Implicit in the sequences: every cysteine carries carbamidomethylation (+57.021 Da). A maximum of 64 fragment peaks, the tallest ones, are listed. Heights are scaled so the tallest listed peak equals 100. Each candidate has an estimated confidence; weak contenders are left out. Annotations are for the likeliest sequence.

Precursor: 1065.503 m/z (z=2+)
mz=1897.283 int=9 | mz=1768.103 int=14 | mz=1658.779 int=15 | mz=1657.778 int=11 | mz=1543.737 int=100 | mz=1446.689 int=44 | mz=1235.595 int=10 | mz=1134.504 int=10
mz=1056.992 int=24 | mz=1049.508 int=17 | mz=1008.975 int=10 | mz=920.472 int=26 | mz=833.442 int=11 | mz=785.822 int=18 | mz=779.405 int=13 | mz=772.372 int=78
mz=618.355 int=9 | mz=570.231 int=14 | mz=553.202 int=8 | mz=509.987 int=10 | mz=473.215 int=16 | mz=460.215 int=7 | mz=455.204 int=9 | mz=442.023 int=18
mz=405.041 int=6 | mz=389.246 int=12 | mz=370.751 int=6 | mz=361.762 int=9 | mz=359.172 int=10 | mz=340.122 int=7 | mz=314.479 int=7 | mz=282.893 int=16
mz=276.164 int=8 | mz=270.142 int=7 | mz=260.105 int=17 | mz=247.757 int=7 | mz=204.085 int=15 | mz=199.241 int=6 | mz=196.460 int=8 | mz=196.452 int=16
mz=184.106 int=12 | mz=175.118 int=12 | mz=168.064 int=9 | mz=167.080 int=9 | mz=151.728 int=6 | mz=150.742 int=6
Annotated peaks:
- 175.118: y1 +R
- 276.164: y2 +T
- 389.246: y3 +L
- 618.355: y5 +TQ
- 833.442: y7 +SQ
- 920.472: y8 +S
- 1049.508: y9 +E
- 1235.595: y10 +W
- 1446.689: y12 +PN
- 1543.737: y13 +P
- 772.372: y13^2
- 1657.778: y14 +N
- 260.105: b2 +QM
- 359.172: b3 +V
- 473.215: b4 +N
- 455.204: b4-18
- 570.231: b5-17
- 1056.992: parent-17^2
- 1658.779: y14 iso1
ID: QMVNNPPNWESSQTQLTR
Match confidence: confident, 99%
PTMs: none
Formula: C89H140N28O31S
Share of listed intensity explained: 62%
Taxon: Sparus aurata
Measured neutral mass: 2128.991 Da

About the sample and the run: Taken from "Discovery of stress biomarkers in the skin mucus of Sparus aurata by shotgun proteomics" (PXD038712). Sampled organism(s): Sparus aurata. Proteins were digested with trypsin. Instrument | Q Exactive.